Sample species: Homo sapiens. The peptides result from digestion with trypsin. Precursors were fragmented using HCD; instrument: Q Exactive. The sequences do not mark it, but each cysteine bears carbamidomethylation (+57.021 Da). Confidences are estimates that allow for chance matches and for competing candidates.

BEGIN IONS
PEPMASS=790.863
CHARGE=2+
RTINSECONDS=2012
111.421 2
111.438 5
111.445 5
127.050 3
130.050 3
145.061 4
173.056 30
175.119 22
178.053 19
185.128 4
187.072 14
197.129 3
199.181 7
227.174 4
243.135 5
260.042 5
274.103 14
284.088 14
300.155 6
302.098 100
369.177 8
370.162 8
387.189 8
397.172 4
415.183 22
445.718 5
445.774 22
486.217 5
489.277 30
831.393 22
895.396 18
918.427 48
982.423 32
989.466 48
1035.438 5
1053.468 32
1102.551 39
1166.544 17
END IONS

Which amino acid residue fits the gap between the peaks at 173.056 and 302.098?
Observed 129.042, residue mass 129.043, matched to glutamate (E).

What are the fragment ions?
  302.098 b3
  989.466 y10-CH4SO
  918.427 y9-CH4SO
  1102.551 y11-CH4SO
  982.423 y9
  1053.468 y10
  489.277 y4
  173.056 b2
  175.119 y1
  831.393 y8-CH4SO
  415.183 b4
  895.396 y8
  1166.544 y11
  274.103 a3
  284.088 b3-H2O
  187.072 int(GE)
  387.189 a4
  199.181 int(IL-CO)
  300.155 int(GEI)
  243.135 int(EI)
  1035.438 y10-H2O
  145.061 a2
  397.172 b4-H2O
  185.128 int(LA)
  227.174 int(IL)

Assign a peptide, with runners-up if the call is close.
DGEILASGSM(+15.99)DNTVR, 99%

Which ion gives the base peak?
The annotation at m/z 302.098 is b3, which stands for the first 3 residues (DGE), charge 1+.

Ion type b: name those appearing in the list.
b2, b3 and b4.

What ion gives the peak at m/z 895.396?
What appears at m/z 895.396 is y8, namely the last 8 residues (GSMDNTVR), charge 1+.

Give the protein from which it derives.
Transcription initiation factor TFIID subunit 5 (TAF5, Q15542), residues 722 to 736.